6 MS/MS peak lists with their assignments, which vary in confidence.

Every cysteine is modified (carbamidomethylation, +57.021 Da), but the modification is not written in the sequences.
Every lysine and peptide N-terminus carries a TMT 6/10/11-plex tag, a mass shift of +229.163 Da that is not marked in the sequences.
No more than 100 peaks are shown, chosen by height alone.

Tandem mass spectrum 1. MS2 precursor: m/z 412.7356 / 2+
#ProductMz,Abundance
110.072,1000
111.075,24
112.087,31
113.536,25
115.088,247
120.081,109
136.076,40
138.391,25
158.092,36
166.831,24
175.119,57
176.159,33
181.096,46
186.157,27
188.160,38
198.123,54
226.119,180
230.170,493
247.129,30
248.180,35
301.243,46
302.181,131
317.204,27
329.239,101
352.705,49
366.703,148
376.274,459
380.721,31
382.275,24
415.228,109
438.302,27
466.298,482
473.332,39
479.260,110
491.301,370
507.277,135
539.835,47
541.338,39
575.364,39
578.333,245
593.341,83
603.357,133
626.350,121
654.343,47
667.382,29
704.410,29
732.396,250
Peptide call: unknown

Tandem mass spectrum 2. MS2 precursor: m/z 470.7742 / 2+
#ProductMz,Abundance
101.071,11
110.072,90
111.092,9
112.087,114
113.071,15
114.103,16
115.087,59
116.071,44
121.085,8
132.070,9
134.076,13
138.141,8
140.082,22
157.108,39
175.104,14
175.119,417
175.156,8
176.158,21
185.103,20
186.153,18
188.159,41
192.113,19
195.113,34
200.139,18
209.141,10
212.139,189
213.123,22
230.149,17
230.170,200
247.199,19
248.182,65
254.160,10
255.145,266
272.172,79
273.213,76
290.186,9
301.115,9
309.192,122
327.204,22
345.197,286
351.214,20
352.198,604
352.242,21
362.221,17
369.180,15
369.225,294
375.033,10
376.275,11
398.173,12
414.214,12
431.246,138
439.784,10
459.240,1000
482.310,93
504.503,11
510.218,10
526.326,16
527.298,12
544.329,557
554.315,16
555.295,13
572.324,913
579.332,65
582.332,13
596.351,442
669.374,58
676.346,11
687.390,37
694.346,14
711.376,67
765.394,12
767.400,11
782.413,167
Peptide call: DGGIPPR (75%); something unlisted (25%)
Fragment matches: 175.12 [y1], 272.17 [y2], 369.23 [y3], 482.31 [y4], 596.35 [y6], 345.20 [b1], 459.24 [b3], 572.32 [b4], 669.37 [b5], 157.11 [y1-H2O], 254.16 [y2-H2O], 255.15 [y2-NH3], 351.21 [y3-H2O], 352.20 [y3-NH3], 554.32 [b4-H2O], 431.25 [a3], 544.33 [a4], 195.11 [internal-PP], 112.09 [imm R-NH3], 230.17 [whole tag]

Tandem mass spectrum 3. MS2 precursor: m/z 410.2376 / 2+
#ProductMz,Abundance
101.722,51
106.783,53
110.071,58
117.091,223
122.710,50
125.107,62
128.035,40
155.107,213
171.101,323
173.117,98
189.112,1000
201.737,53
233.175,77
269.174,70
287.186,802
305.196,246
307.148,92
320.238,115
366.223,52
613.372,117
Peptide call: no confident match

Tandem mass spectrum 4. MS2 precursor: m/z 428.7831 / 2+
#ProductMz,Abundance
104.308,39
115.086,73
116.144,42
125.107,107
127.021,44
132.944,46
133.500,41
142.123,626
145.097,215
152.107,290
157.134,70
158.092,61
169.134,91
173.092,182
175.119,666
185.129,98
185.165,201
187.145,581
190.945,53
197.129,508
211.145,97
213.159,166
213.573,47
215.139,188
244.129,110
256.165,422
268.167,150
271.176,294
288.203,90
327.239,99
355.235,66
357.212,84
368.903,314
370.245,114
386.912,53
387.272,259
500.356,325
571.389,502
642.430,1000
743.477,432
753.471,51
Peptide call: unidentified

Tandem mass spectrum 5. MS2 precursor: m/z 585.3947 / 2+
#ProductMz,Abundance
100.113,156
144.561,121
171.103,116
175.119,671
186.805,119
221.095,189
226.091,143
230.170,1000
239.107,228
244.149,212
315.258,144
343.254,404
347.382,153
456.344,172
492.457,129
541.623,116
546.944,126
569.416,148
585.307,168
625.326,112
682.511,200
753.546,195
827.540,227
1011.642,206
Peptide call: LLILALER (85%); something unlisted (15%)
Fragment matches: 175.12 [y1], 827.54 [y7], 343.25 [b1], 456.34 [b2], 569.42 [b3], 682.51 [b4], 753.55 [b5], 315.26 [a1], 230.17 [whole tag]

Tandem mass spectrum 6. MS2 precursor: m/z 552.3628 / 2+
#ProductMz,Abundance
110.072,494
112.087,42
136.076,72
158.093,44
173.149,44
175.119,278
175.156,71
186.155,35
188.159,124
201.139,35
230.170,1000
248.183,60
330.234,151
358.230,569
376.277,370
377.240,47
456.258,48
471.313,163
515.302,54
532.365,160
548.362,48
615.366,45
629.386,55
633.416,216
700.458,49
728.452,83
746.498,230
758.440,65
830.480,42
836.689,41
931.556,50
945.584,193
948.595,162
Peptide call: unidentified

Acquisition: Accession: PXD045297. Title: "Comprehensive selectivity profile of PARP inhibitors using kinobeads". Derived from Homo sapiens. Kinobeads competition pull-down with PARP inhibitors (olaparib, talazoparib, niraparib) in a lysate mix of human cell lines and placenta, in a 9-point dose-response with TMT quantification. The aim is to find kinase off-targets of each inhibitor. Proteins were cut into peptides with trypsin.